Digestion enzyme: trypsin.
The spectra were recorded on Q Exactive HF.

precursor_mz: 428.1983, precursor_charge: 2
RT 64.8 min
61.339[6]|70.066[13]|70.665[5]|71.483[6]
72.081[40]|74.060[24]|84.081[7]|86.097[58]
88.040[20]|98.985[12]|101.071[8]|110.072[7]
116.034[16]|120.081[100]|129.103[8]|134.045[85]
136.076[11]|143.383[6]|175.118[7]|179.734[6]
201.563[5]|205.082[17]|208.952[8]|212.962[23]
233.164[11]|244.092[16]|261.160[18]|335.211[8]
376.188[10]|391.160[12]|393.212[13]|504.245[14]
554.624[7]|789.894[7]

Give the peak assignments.
134.045 → y1
205.082 → y2
261.160 → b2
376.188 → b3
504.245 → b4
116.034 → y1-H2O
233.164 → a2
244.092 → int(DQ)
391.160 → int(DQF)
86.097 → imm(L/I)
88.040 → imm(D)
101.071 → imm(Q)
120.081 → imm(F)

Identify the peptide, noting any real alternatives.
FLDQFAD (very high)

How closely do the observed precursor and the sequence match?
The calculated m/z equals 428.1978; accordingly, the error equals +1.2 ppm.